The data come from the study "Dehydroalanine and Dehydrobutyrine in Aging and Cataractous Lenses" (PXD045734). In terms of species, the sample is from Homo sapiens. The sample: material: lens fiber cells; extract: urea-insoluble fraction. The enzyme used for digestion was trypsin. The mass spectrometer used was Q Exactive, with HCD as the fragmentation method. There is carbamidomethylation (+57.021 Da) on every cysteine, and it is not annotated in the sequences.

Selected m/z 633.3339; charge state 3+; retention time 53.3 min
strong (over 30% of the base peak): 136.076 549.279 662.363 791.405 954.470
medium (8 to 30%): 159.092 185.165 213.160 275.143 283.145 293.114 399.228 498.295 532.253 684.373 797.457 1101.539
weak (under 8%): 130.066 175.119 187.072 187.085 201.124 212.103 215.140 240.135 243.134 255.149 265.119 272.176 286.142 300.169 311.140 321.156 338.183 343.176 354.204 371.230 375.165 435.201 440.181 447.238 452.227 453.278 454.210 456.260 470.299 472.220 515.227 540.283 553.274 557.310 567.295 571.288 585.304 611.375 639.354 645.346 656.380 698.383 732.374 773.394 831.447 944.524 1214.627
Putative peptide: VLEGVWIFYELPNYR
How sure: 0.99
Modified residues: none; Theoretical neutral mass: 1896.9774 Da; Intensity explained: 87%; Bond coverage: 12 of 14; Precursor neutral mass: 1896.980 Da; Order not fixed by the main ion series: V1-L2, E3-G4
What each peak is: 136.08 -> imm(Y); 159.09 -> imm(W); 175.12 -> y1; 185.17 -> a2; 187.07 -> internal-EG; 212.10 -> internal-PN; 213.16 -> b2; 215.14 -> internal-LE-CO; 243.13 -> internal-LE; 265.12 -> internal-YE-CO; 275.14 -> y4 2+; 283.15 -> internal-FY-CO; 286.14 -> internal-EGV; 293.11 -> internal-YE; 311.14 -> internal-FY; 321.16 -> y2-NH3; 338.18 -> y2; 343.18 -> internal-GVW; 371.23 -> a4; 375.17 -> internal-PNY; 399.23 -> b4; 435.20 -> y3-NH3; 440.18 -> internal-FYE; 447.24 -> internal-WIF; 452.23 -> y3; 456.26 -> internal-GVWI; 470.30 -> a5; 472.22 -> internal-EGVW; 498.30 -> b5; 532.25 -> y4-NH3; 549.28 -> y4; 656.38 -> a6; 662.36 -> y5; 684.37 -> b6; 773.39 -> y6-H2O; 791.41 -> y6; 797.46 -> b7; 944.52 -> b8; 954.47 -> y7; 1101.54 -> y8; 1214.63 -> y9